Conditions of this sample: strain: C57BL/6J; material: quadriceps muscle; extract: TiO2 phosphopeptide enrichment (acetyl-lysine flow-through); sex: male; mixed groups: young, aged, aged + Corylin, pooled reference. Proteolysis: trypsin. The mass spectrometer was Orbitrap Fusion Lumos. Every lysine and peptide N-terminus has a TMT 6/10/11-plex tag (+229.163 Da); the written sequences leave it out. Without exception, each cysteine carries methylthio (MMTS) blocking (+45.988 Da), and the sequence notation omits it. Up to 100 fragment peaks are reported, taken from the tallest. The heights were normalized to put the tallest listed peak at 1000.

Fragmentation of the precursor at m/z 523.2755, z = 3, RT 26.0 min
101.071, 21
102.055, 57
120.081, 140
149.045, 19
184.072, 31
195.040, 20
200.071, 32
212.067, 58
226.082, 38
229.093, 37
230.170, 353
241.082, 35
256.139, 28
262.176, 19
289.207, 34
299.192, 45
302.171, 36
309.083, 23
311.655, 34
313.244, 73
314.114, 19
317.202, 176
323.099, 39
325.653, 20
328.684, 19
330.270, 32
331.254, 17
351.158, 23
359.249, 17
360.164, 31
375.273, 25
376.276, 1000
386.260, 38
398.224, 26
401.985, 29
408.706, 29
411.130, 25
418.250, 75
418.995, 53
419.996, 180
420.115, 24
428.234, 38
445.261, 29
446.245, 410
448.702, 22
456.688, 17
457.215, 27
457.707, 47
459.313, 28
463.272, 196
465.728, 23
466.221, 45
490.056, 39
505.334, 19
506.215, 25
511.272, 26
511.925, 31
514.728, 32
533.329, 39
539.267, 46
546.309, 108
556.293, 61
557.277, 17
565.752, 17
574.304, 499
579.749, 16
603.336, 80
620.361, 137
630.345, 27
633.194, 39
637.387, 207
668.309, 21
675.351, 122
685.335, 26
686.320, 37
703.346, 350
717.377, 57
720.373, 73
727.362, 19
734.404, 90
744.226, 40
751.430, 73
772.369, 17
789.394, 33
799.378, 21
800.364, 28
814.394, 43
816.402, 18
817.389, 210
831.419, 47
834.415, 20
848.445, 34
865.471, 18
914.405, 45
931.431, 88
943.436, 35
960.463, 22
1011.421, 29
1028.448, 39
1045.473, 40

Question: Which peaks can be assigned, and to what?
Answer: 376.276 -> y1, 262.176 -> y2²⁺, 637.387 -> y3, 751.430 -> y4, 865.471 -> y5, 317.202 -> b1, 446.245 -> b2, 574.304 -> b3, 703.346 -> b4, 817.389 -> b5, 931.431 -> b6, 1045.473 -> b7, 359.249 -> y1-NH3, 505.334 -> y2-H2O, 620.361 -> y3-NH3, 734.404 -> y4-NH3, 848.445 -> y5-NH3, 428.234 -> b2-H2O, 556.293 -> b3-H2O, 557.277 -> b3-NH3, 685.335 -> b4-H2O, 686.320 -> b4-NH3, 799.378 -> b5-H2O, 800.364 -> b5-NH3, 914.405 -> b6-NH3, 1028.448 -> b7-NH3, 289.207 -> a1, 418.250 -> a2, 546.309 -> a3, 675.351 -> a4, 789.394 -> a5, 229.093 -> int NN, 101.071 -> immonium Q, 102.055 -> immonium E, 120.081 -> immonium F, 230.170 -> cleaved tag

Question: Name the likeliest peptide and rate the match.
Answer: SEQENNNFK
Confidence: very high, 99%